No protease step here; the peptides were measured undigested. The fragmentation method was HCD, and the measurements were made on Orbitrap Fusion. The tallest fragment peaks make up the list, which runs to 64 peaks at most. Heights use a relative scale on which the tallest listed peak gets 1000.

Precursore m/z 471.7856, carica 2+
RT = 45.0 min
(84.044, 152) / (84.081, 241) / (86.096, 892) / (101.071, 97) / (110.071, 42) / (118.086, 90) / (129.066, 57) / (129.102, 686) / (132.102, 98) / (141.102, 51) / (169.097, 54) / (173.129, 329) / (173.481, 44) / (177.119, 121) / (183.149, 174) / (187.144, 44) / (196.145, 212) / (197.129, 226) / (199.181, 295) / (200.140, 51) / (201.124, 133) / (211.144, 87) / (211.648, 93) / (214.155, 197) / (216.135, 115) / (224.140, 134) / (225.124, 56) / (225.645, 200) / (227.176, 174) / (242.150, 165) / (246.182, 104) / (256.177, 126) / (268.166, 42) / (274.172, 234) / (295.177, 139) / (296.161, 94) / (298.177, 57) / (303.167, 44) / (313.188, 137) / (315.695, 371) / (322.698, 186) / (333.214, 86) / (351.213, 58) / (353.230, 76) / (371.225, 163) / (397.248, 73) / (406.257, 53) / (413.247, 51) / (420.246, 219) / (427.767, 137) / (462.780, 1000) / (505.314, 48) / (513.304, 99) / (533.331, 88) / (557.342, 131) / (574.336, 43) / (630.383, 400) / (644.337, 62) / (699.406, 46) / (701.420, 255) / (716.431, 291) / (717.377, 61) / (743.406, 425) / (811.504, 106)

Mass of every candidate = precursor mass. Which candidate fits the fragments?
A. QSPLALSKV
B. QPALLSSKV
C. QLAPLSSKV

Answer: C
b and y ions matched in the spectrum: 4 for A, 6 for B and 12 for C.

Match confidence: 0.99
Fragment matches: 118.086 [y1] | 246.182 [y2] | 333.214 [y3] | 420.246 [y4] | 533.331 [y5] | 630.383 [y6] | 315.695 [y6^2] | 701.420 [y7] | 351.213 [y7^2] | 242.150 [b2] | 313.188 [b3] | 413.247 [b8^2] | 224.140 [b2-H2O] | 225.124 [b2-NH3] | 295.177 [b3-H2O] | 296.161 [b3-NH3] | 505.314 [b5-H2O] | 101.071 [a1] | 214.155 [a2] | 462.780 [precursor-H2O^2] | 141.102 [internal AP-CO] | 169.097 [internal AP] | 173.129 [internal LS-CO] | 183.149 [internal PL-CO] | 201.124 [internal LS] | 211.144 [internal PL] | 216.135 [internal SK] | 298.177 [internal PLS] | 303.167 [internal SSK] | 513.304 [internal PLSSK] | 84.044 [imm Q-NH3] | 84.081 [imm K-NH3] | 86.096 [imm L/I]